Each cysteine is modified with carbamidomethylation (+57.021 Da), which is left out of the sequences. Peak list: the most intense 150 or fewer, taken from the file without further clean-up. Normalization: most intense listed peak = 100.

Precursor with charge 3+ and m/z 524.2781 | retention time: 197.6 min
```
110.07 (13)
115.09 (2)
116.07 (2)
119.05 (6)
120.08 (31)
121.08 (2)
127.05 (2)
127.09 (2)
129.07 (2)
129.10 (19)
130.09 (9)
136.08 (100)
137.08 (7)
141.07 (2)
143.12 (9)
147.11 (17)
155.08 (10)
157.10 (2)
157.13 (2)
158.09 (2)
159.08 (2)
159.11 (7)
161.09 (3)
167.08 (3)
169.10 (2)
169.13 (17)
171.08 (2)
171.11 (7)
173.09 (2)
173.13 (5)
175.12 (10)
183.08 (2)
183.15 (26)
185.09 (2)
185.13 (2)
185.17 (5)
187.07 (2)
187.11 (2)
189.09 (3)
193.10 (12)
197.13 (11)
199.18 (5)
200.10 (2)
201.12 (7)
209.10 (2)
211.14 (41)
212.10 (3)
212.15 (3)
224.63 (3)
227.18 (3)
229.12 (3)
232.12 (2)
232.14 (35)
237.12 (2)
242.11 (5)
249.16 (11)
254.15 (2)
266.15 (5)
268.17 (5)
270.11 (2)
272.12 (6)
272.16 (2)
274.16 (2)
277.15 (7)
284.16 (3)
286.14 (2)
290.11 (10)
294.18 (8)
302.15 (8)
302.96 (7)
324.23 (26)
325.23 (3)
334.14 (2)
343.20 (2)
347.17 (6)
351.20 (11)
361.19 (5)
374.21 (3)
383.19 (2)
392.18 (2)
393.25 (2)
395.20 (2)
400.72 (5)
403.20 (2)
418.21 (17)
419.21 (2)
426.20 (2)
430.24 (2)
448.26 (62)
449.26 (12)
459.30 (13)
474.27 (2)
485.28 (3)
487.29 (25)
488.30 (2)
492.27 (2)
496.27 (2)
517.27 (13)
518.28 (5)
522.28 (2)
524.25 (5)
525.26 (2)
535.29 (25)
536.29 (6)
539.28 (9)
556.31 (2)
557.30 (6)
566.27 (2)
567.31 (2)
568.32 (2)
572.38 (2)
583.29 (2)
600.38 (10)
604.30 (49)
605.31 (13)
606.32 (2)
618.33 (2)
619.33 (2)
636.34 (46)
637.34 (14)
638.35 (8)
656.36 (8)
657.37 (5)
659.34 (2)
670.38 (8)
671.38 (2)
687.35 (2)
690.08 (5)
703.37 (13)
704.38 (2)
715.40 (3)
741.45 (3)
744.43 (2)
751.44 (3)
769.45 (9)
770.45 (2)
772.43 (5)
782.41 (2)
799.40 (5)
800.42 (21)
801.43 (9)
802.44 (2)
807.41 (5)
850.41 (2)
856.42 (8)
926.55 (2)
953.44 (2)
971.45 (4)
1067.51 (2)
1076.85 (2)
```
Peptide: PLIYLDGYTSPGFK
How sure: near certain
Mods: none
Formula: C76H111N15O21
Precursor error: +2.9 ppm
Bonds covered: 12 of 13
Species: Homo sapiens
Precursor neutral mass: 1569.812 Da
Fragment matches:
m/z 147.11: y1 +K
m/z 294.18: y2 +F
m/z 351.20: y3 +G
m/z 448.26: y4 +P
m/z 224.63: y4(2+)
m/z 535.29: y5 +S
m/z 636.34: y6 +T
m/z 799.40: y7 +Y
m/z 856.42: y8 +G
m/z 971.45: y9 +D
m/z 211.14: b2 +PL
m/z 324.23: b3 +I
m/z 487.29: b4 +Y
m/z 600.38: b5 +L
m/z 715.40: b6 +D
m/z 772.43: b7 +G
m/z 129.10: y1-H2O
m/z 130.09: y1-NH3
m/z 277.15: y2-NH3
m/z 430.24: y4-H2O
m/z 517.27: y5-H2O
m/z 618.33: y6-H2O
m/z 953.44: y9-H2O
m/z 1067.51: y10-NH3
m/z 183.15: a2
m/z 459.30: a4
m/z 572.38: a5
m/z 744.43: a7
m/z 127.09: int PG-CO
m/z 155.08: int PG
m/z 157.10: int SP-CO
m/z 161.09: int TS-CO
m/z 167.08: int SP-H2O
m/z 171.08: int TS-H2O
m/z 185.09: int SP
m/z 189.09: int TS
m/z 199.18: int LI-CO
m/z 201.12: int LD-CO
m/z 227.18: int LI
m/z 229.12: int LD
m/z 242.11: int SPG
m/z 286.14: int LDG
m/z 302.15: int PGF
m/z 392.18: int YLD
m/z 120.08: immonium F
m/z 136.08: immonium Y
m/z 121.08: immonium F 13C
m/z 137.08: immonium Y 13C
m/z 212.15: b2 13C
m/z 325.23: b3 13C
m/z 449.26: y4 13C
m/z 488.30: b4 13C
m/z 518.28: y5-H2O 13C
m/z 536.29: y5 13C
m/z 619.33: y6-H2O 13C
m/z 637.34: y6 13C
m/z 638.35: y6 13C2

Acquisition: The analysed material came from Homo sapiens. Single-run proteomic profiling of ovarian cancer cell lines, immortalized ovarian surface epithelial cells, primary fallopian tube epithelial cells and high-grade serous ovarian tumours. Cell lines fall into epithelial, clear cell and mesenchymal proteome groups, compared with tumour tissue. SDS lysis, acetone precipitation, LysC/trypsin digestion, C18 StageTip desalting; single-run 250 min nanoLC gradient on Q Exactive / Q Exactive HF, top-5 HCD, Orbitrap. These are HCD spectra.